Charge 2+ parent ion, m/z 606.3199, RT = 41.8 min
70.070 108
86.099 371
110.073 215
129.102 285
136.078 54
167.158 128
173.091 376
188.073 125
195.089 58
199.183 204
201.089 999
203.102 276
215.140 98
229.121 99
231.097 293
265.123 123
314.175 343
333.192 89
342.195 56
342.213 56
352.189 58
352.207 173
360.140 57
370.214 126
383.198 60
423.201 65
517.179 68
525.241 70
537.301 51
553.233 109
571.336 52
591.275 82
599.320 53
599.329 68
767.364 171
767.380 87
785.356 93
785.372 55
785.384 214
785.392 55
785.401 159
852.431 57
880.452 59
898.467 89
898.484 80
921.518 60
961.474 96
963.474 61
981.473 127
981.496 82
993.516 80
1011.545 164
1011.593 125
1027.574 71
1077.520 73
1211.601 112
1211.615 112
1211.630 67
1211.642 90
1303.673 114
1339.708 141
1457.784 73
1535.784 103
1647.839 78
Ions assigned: y3 +HTL at 370.214; y5 +TQ at 599.320; y7 +DA at 785.384; y8 +L at 898.467; y9 +L at 1011.545; b2 +AE at 201.089; b3 +L at 314.175; y2-H2O at 215.140; y3-H2O at 352.207; y7-H2O at 767.364; y8-H2O at 880.452; b9-H2O at 961.474; a2 at 173.091; precursor at 1211.642; int LD at 229.121; Imm-L/I at 86.099; Imm-H at 110.073
Suggested sequence: AELLDATQHTL
ID confidence: 0.99
Also possible: none in contention
PTMs: none
Calculated monoisotopic mass: 1210.6194 Da
Error: +4.8 ppm
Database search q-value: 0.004
Protein match: Arf-GAP with coiled-coil, ANK repeat and PH domain-containing protein 1 (ACAP1, Q15027)
Location: 95-105
Order not shown by the fragments: A1-E2, D5-A6, T7-Q8, H9-L11

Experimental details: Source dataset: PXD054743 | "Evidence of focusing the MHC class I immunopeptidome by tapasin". The origin of the sample is Homo sapiens. Non-denaturing cell lysis, MHC class I immunoaffinity purification with pan-HLA class I antibody W6/32, acid elution of peptides, fractionation into 9 peptide pools per line; DDA on a SCIEX TripleTOF 5600+. No protease was used to prepare these peptides. Which instrument? TripleTOF 5600.